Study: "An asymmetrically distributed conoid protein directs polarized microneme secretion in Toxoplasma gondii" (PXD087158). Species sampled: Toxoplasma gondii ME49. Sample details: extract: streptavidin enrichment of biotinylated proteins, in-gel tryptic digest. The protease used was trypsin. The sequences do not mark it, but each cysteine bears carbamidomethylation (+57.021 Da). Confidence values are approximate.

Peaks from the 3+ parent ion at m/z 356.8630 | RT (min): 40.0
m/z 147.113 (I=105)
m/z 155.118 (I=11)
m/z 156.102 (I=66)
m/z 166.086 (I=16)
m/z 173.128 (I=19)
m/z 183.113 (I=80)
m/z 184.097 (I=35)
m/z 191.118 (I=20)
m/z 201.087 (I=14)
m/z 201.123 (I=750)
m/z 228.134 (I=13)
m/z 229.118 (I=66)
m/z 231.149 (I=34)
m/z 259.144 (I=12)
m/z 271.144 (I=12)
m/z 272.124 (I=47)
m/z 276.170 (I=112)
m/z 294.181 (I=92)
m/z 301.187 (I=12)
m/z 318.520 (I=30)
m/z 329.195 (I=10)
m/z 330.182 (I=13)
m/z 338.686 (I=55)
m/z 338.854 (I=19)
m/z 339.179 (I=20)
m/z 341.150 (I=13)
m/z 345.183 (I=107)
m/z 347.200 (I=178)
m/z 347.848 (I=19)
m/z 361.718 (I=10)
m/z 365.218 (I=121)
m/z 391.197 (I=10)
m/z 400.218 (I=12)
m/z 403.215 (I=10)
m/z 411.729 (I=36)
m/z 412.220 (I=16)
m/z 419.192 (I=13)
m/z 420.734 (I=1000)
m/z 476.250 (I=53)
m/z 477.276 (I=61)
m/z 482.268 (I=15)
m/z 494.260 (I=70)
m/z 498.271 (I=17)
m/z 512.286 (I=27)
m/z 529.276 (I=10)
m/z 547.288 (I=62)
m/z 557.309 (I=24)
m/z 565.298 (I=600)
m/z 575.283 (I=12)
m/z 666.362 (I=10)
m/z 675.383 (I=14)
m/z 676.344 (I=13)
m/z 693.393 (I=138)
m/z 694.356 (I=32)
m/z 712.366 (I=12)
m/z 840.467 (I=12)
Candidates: {"DLFKAEAFK": "99%"}
Modifications: none | Theoretical neutral mass: 1067.5651 Da | Share of listed intensity explained: 86% | Cleavages seen: 8 of 8 | Source protein: Acetyl-CoA carboxylase ACC1 (ACC1, S8FE00) | Taxon: Toxoplasma gondii | Order not fixed by the main ion series: none
Identified fragments: y(1) at 147.11, y(2) at 294.18, y(3) at 365.22, y(3)(2+) at 183.11, y(4) at 494.26, y(5) at 565.30, y(6) at 693.39, y(6)(2+) at 347.20, y(7) at 840.47, y(7)(2+) at 420.73, y(8)(2+) at 477.28, y(8)(3+) at 318.52, b(2) at 229.12, y(2)-H2O at 276.17, y(4)-H2O at 476.25, y(5)-H2O at 547.29, y(6)-H2O at 675.38, y(6)-NH3(2+) at 338.69, y(7)-H2O(2+) at 411.73, y(7)-NH3(2+) at 412.22, b(5)-H2O at 557.31, a(2) at 201.12, int(AE) at 201.09, int(AEA) at 272.12, int(KAEA) at 400.22, int(AEAF) at 419.19